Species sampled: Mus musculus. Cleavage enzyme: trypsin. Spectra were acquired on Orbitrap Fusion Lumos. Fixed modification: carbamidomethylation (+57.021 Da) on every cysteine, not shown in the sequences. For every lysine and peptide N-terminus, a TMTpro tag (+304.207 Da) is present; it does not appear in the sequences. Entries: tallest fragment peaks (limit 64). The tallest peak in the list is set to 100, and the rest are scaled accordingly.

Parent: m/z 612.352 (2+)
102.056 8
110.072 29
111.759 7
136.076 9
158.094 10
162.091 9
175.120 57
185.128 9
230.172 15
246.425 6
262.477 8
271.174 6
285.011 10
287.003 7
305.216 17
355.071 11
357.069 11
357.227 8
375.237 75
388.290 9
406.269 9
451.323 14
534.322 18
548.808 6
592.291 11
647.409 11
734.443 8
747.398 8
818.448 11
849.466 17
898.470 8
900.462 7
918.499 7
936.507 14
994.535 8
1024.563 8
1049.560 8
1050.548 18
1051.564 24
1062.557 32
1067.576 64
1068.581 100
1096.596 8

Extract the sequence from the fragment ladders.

At charge 2+, a precursor m/z of 612.352 gives a neutral mass of 1222.689 Da.

In the y series, reading runs from the C-terminus and begins at water plus a proton (19.018):
y1 175.120: +156.102 = R
y3 375.237: +200.117 = possibly L/I + S, or T + V (order not shown)
y? 747.398: +372.161 = tentatively W + W
y? 818.448: +71.050 = A
MH+ exceeds the last y ion by 405.25, corresponding to T with the terminal +304.21

b series, N-terminal residue first, counted from a proton (1.007):
b1 406.269: +405.262 = T with the terminal +304.21
b? 534.322: +128.053 = possibly Q, or A + G (order not shown)
b? 647.409: +113.087 = L/I
b? 734.443: +87.034 = S
b? 849.466: +115.023 = D
b? 936.507: +87.041 = S
The last b ion falls 269.18 short of MH+ minus water, which corresponds to possibly L/I + R (order not shown)

From b 534.322, y 747.398 and the neutral mass: 57.02 = G
From b 936.507, y 175.120 and the neutral mass: 113.08 = L/I

This spectrum was matched to TAGLSDSIR, which has a computed mass of 1222.684 Da. Telling L from I takes more than these masses.

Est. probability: 99%
Fragment ions: y1 (175.12), y3 (375.24), y7 (747.40), y8 (818.45), b1 (406.27), b3 (534.32), b4 (647.41), b5 (734.44), b6 (849.47), b7 (936.51), b8 (1049.56), y1-NH3 (158.09), y2-NH3 (271.17), y3-H2O (357.23), b7-H2O (918.50), tag ion (305.22)